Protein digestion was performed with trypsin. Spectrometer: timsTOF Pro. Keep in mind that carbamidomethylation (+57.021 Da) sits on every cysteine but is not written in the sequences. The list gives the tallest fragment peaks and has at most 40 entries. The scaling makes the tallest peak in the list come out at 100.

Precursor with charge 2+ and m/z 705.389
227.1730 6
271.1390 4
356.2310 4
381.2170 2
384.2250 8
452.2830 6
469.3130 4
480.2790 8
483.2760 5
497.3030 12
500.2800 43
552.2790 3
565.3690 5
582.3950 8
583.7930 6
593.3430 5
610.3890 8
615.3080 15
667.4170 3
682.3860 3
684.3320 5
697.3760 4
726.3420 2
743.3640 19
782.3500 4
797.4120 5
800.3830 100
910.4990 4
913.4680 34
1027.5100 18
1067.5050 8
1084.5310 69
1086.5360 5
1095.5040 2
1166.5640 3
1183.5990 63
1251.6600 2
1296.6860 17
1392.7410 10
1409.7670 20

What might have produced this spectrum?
{"ILVGNLGQDPEVR": "99%"}

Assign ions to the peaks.
227.1730 -> b2+, 271.1390 -> internal VGN, 384.2250 -> internal LVGN, 469.3130 -> a5+, 480.2790 -> b5-NH3+, 497.3030 -> b5+, 500.2800 -> y4+, 582.3950 -> a6+, 583.7930 -> y11-NH3++, 610.3890 -> b6+, 615.3080 -> y5+, 667.4170 -> b7+, 726.3420 -> y6-NH3+, 743.3640 -> y6+, 800.3830 -> y7+, 910.4990 -> b9+, 913.4680 -> y8+, 1027.5100 -> y9+, 1067.5050 -> y10-NH3+, 1084.5310 -> y10+, 1166.5640 -> y11-NH3+, 1183.5990 -> y11+, 1296.6860 -> y12+, 1409.7670 -> precursor+

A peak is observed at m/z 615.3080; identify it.
m/z 615.3080 is due to y5+, that is, the last 5 residues (DPEVR), charge 1+.

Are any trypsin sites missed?
Zero.

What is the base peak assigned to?
The peak at m/z 800.3830 belongs to y7+, i.e. the last 7 residues (GQDPEVR), charge 1+.

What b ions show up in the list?
b2, b5, b6, b7 and b9.